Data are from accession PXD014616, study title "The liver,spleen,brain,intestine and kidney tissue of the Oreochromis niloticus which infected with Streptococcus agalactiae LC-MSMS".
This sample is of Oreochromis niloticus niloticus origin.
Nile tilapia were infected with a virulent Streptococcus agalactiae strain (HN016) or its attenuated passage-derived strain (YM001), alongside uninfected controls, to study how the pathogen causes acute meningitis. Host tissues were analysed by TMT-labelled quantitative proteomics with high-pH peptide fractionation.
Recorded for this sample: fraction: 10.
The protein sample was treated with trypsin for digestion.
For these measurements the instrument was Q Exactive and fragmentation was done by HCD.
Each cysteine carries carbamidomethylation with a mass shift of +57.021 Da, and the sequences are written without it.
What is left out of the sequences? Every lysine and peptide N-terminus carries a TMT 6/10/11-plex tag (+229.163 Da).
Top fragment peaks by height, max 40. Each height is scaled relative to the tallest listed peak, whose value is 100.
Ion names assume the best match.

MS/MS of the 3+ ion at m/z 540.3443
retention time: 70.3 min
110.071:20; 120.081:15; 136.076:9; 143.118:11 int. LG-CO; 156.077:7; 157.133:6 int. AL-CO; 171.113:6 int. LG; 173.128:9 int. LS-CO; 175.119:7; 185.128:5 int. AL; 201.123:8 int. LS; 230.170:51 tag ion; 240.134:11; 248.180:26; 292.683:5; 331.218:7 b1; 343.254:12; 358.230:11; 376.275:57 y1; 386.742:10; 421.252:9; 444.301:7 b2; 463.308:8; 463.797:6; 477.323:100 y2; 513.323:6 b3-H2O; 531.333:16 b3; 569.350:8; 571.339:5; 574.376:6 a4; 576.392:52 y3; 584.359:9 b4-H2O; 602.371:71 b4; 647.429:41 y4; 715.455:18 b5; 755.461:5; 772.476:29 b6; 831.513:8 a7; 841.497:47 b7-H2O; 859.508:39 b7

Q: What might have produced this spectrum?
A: TLSALGSLAVTK
Estimated confidence: 99%
Alternatives: n/a

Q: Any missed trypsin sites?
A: No.